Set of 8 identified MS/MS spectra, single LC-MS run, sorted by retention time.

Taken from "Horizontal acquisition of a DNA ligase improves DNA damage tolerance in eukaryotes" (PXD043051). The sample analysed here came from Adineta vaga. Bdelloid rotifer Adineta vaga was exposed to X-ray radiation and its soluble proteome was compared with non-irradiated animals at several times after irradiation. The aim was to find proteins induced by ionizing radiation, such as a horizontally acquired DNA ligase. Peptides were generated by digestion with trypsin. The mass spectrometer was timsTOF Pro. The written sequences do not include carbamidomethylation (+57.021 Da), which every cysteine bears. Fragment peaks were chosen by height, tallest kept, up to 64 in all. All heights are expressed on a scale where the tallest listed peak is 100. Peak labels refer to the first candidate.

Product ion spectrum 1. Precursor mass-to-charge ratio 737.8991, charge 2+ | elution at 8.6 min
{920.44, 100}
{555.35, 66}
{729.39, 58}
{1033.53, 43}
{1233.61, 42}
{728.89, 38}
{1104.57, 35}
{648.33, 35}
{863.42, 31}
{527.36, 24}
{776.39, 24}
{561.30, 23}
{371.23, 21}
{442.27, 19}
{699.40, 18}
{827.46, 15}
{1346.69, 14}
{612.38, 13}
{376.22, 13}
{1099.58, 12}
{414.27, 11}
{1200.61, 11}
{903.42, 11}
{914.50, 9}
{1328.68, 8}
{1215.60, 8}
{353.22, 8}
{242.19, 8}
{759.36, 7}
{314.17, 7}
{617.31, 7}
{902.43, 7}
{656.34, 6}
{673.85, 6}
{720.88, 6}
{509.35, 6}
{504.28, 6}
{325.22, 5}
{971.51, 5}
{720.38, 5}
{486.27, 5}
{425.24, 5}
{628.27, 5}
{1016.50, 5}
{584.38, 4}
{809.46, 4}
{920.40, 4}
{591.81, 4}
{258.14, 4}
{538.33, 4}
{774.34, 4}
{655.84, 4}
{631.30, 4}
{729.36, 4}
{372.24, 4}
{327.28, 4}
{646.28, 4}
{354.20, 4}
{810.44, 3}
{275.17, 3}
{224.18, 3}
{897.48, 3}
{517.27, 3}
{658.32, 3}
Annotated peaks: 275.17 [y2] | 376.22 [y3] | 504.28 [y4] | 561.30 [y5] | 648.33 [y6] | 776.39 [y7] | 863.42 [y8] | 920.44 [y9] | 1033.53 [y10] | 517.27 [y10++] | 1104.57 [y11] | 1233.61 [y12] | 617.31 [y12++] | 1346.69 [y13] | 673.85 [y13++] | 242.19 [b2] | 371.23 [b3] | 442.27 [b4] | 555.35 [b5] | 612.38 [b6] | 699.40 [b7] | 827.46 [b8] | 914.50 [b9] | 971.51 [b10] | 486.27 [b10++] | 1099.58 [b11] | 1200.61 [b12] | 1328.68 [b13] | 258.14 [y2-NH3] | 631.30 [y6-NH3] | 759.36 [y7-NH3] | 902.43 [y9-H2O] | 903.42 [y9-NH3] | 1016.50 [y10-NH3] | 1215.60 [y12-H2O] | 224.18 [b2-H2O] | 353.22 [b3-H2O] | 354.20 [b3-NH3] | 425.24 [b4-NH3] | 538.33 [b5-NH3] | 809.46 [b8-H2O] | 810.44 [b8-NH3] | 897.48 [b9-NH3] | 591.81 [b12-H2O++] | 655.84 [b13-H2O++] | 656.34 [b13-NH3++] | 527.36 [a5] | 584.38 [a6] | 728.89 [parent-H2O++] | 729.39 [parent-NH3++] | 314.17 [internal IEA]
Candidate: KIEALGSQSGQTQK
Confidence: near certain

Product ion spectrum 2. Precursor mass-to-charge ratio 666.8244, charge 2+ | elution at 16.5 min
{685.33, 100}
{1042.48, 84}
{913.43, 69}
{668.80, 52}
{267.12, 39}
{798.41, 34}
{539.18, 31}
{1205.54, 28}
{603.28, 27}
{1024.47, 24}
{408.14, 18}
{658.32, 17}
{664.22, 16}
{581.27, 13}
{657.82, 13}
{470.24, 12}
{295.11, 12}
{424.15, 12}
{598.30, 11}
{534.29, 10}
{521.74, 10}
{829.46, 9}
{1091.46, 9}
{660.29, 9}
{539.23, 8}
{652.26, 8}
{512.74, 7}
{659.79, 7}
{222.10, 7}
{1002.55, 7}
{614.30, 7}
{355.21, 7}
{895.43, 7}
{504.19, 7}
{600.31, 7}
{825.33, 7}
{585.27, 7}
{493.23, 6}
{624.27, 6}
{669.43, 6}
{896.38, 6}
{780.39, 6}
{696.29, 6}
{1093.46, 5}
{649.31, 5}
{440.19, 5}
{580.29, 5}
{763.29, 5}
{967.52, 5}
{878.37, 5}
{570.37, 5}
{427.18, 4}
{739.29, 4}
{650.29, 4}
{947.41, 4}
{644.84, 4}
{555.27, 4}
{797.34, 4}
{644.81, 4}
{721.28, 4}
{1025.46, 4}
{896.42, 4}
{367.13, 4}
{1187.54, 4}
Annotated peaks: 367.13 [y3] | 504.19 [y4] | 664.22 [y5] | 763.29 [y6] | 947.41 [y8] | 1091.46 [y10] | 570.37 [b6] | 669.43 [b7] | 829.46 [b8] | 534.29 [b10++] | 614.30 [b11++] | 657.82 [parent-H2O++] | 658.32 [parent-NH3++]
Candidate: KLGSALVCHTCS
Confidence: very likely

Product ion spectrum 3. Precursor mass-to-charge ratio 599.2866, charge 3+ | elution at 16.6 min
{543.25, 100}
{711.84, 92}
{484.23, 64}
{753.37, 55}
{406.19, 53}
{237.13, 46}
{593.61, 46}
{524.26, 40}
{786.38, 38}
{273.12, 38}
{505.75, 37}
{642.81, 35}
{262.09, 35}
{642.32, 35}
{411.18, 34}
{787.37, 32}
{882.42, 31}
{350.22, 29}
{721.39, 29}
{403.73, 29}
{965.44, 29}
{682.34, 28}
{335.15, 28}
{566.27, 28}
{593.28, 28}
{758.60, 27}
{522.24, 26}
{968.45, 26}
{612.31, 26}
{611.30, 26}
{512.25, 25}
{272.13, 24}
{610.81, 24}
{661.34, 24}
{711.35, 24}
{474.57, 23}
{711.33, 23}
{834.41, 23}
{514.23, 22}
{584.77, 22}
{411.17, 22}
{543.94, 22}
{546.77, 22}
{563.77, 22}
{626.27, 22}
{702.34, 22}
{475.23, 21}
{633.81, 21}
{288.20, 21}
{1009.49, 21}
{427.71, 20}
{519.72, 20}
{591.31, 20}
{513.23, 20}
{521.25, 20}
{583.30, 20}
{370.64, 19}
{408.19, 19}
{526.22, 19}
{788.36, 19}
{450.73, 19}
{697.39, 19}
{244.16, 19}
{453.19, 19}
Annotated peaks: 335.15 [y2] | 406.19 [y3] | 543.25 [y4] | 272.13 [y4++] | 642.32 [y5] | 786.38 [y7] | 522.24 [y9++] | 593.28 [y11++] | 642.81 [y12++] | 711.33 [y13++] | 474.57 [y13+++] | 262.09 [b2] | 611.30 [b5] | 682.34 [b6] | 753.37 [b7] | 882.42 [b8] | 505.75 [b9++] | 526.22 [y4-NH3] | 513.23 [y9-H2O++] | 584.77 [y11-NH3++] | 633.81 [y12-H2O++] | 702.34 [y13-H2O++] | 583.30 [a5] | 593.61 [parent-NH3+++] | 350.22 [internal LHV] | 411.18 [internal CLH]
Candidate: TCLHVAAEQGSVHACR
Confidence: near certain

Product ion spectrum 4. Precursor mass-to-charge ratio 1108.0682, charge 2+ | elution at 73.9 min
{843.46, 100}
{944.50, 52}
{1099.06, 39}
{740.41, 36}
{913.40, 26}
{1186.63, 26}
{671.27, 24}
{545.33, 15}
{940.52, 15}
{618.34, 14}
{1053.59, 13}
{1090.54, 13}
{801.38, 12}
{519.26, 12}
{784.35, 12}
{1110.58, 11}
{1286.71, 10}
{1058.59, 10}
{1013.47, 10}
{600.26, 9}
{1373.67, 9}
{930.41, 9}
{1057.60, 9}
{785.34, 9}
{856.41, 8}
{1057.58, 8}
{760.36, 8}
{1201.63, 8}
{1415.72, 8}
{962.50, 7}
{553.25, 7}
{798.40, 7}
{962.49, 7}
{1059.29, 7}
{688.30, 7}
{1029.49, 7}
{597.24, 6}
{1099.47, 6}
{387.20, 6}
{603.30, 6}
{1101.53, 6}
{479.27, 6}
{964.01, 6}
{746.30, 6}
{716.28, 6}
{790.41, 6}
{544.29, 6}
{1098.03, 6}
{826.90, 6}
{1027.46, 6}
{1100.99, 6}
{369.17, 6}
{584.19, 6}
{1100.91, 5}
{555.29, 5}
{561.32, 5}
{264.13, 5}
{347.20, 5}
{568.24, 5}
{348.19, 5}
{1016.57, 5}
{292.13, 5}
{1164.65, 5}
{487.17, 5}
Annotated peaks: 561.32 [y5] | 618.34 [y6] | 843.46 [y8] | 944.50 [y9] | 1057.58 [y10] | 1186.63 [y11] | 688.30 [b6] | 801.38 [b7] | 930.41 [b8] | 1029.49 [b9] | 544.29 [y5-NH3] | 962.50 [y18-NH3++] | 671.27 [b6-NH3] | 784.35 [b7-NH3] | 913.40 [b8-NH3] | 1099.06 [parent-H2O++] | 1058.59 [y10 M+1]
Candidate: [-17.0265]-QYLNGELEVELTPQGTLAEK
Confidence: very likely

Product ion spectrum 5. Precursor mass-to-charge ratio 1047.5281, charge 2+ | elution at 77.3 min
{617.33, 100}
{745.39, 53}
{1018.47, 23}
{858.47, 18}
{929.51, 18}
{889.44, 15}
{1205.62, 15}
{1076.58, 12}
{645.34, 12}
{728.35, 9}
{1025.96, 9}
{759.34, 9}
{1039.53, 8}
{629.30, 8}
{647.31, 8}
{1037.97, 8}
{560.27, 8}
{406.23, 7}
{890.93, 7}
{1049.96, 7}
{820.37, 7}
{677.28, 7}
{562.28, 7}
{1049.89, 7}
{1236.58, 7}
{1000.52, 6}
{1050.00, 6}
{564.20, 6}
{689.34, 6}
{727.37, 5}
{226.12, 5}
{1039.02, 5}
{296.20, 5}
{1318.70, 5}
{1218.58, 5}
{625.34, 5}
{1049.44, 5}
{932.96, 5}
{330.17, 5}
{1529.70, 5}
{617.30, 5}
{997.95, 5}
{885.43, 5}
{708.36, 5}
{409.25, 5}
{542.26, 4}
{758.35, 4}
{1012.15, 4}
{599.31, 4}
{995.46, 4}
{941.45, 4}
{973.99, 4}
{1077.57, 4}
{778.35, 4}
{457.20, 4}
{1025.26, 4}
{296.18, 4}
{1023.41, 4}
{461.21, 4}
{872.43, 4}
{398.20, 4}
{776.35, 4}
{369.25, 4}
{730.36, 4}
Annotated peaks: 406.23 [y4] | 617.33 [y6] | 745.39 [y7] | 858.47 [y8] | 929.51 [y9] | 1076.58 [y10] | 1205.62 [y11] | 1318.70 [y12] | 890.93 [y16++] | 941.45 [y17++] | 647.31 [b6] | 776.35 [b7] | 889.44 [b8] | 1018.47 [b9] | 1236.58 [b11] | 599.31 [y6-H2O] | 727.37 [y7-H2O] | 728.35 [y7-NH3] | 296.20 [b3-H2O] | 629.30 [b6-H2O] | 758.35 [b7-H2O] | 1218.58 [b11-H2O] | 1039.02 [parent-NH3++] | 226.12 [internal QP] | 1039.53 [parent-NH3++ M+1]
Candidate: VITM[+15.9949]DAELEFAIQPNTTGK
Confidence: near certain

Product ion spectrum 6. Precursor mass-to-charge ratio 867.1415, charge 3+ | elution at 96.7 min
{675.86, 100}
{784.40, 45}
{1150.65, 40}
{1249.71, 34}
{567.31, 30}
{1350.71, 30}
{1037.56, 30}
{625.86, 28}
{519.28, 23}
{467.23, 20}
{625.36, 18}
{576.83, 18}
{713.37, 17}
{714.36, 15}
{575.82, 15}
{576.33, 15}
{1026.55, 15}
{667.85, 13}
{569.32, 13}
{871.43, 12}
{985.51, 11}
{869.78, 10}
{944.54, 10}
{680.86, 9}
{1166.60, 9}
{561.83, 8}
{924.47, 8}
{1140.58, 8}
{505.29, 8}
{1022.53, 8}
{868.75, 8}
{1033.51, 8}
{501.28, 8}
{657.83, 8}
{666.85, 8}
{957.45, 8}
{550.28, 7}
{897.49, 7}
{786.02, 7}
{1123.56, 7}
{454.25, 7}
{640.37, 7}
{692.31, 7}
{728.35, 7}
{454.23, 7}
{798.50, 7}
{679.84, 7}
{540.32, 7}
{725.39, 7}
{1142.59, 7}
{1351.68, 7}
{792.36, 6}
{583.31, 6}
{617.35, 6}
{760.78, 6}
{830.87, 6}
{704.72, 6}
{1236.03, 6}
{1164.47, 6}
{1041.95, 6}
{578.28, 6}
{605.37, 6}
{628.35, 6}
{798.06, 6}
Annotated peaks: 467.23 [y3] | 713.37 [y5] | 784.40 [y6] | 897.49 [y7] | 1140.58 [y9] | 1350.71 [y11] | 675.86 [y11++] | 725.39 [y12++] | 924.47 [b8] | 1037.56 [b9] | 519.28 [b9++] | 1150.65 [b10] | 575.82 [b10++] | 1249.71 [b11] | 625.36 [b11++] | 1123.56 [y9-NH3] | 666.85 [y11-H2O++] | 454.23 [b8-NH3++] | 567.31 [b10-NH3++]
Candidate: ELEARPDLLLVPIDQLAFVYER
Confidence: very likely

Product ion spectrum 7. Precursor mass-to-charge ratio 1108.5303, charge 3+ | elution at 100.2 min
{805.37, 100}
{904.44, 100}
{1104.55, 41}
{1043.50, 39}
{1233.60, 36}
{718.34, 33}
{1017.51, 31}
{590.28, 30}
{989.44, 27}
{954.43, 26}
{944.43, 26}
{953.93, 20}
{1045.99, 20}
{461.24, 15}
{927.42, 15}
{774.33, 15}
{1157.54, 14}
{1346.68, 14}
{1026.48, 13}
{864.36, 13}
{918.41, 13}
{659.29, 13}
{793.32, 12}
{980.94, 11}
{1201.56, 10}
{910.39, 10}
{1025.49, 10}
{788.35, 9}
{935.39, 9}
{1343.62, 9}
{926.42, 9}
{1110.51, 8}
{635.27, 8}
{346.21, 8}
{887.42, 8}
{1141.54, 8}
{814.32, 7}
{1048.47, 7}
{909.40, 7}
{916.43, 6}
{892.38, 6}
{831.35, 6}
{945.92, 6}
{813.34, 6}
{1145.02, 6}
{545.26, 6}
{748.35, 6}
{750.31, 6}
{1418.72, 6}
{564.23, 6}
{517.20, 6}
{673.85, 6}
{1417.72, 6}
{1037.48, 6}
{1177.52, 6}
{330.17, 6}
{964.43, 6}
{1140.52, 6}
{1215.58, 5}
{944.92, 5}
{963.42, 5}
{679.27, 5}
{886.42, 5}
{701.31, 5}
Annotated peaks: 346.21 [y3] | 461.24 [y4] | 590.28 [y5] | 718.34 [y6] | 805.37 [y7] | 904.44 [y8] | 1017.51 [y9] | 1104.55 [y10] | 1233.60 [y11] | 1346.68 [y12] | 673.85 [y12++] | 1417.72 [y13] | 330.17 [b3] | 545.26 [b5] | 774.33 [b7] | 831.35 [b8] | 944.43 [b9] | 1043.50 [b10] | 1157.54 [b11] | 1343.62 [b12] | 701.31 [y6-NH3] | 788.35 [y7-NH3] | 886.42 [y8-H2O] | 887.42 [y8-NH3] | 1215.58 [y11-H2O] | 813.34 [b8-H2O] | 814.32 [b8-NH3] | 926.42 [b9-H2O] | 927.42 [b9-NH3] | 1025.49 [b10-H2O] | 1026.48 [b10-NH3] | 1140.52 [b11-NH3] | 916.43 [a9] | 517.20 [internal NWTD] | 1418.72 [y13 M+1]
Candidate: TLDTNNDGLVNWTDFEAAIESIVSQEDAQK
Confidence: near certain

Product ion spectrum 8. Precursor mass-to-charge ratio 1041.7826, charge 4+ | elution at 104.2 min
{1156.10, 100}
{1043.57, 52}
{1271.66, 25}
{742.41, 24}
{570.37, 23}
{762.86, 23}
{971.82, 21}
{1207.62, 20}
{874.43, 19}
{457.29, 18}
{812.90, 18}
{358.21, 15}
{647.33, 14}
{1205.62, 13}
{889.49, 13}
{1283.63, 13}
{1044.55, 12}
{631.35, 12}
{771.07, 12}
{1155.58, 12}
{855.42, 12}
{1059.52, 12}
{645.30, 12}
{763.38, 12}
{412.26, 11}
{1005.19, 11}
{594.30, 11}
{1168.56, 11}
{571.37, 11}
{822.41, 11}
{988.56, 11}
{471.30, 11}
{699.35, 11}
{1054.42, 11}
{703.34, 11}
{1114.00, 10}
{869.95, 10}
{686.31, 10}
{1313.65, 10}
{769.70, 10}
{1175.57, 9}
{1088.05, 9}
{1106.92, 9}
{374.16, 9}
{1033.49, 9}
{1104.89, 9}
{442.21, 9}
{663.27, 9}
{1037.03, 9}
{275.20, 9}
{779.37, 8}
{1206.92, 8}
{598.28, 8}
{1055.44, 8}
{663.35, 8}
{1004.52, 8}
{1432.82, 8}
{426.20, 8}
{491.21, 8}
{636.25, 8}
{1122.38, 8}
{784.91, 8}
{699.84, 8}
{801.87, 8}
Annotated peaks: 275.20 [y2] | 869.95 [y15++] | 1156.10 [y20++] | 771.07 [y20+++] | 1205.62 [y21++] | 1059.52 [y27+++] | 358.21 [b3] | 471.30 [b4] | 570.37 [b5] | 742.41 [b7] | 889.49 [b8] | 988.56 [b9] | 457.29 [internal LMIV] | 491.21 [internal DFVE]
Candidate: ILMIVGDFVEDYEVMVPYQALLMIGHQVDVVCPDKK
Confidence: very likely